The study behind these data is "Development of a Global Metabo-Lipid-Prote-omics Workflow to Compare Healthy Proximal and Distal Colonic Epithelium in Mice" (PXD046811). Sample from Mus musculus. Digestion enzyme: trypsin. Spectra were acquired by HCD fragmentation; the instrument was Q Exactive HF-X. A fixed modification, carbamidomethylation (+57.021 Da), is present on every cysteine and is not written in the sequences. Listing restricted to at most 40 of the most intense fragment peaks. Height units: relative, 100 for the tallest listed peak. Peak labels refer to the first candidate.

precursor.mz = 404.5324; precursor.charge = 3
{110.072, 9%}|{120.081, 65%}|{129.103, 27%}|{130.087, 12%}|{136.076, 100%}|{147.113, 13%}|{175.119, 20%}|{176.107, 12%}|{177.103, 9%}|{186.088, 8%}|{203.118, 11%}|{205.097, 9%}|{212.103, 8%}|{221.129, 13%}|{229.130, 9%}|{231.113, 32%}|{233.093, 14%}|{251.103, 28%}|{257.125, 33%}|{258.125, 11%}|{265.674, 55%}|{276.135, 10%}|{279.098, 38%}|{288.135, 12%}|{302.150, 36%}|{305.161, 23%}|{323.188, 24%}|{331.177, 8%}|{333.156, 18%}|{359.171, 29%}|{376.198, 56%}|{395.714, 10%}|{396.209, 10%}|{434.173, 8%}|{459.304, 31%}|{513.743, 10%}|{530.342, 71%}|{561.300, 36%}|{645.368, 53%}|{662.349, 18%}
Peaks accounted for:
120.081	Imm-F
129.103	y1-H2O
147.113	y1
130.087	y1-NH3
110.072	Imm-H
434.173	b7(2+)
Top hit: NSHHFEN[Deamidated]VVK
Confidence: doubtful
Other candidates: N[Deamidated]SHHFENVVK, doubtful; NSREGCVYVK, doubtful
Precursor neutral mass: 1210.575 Da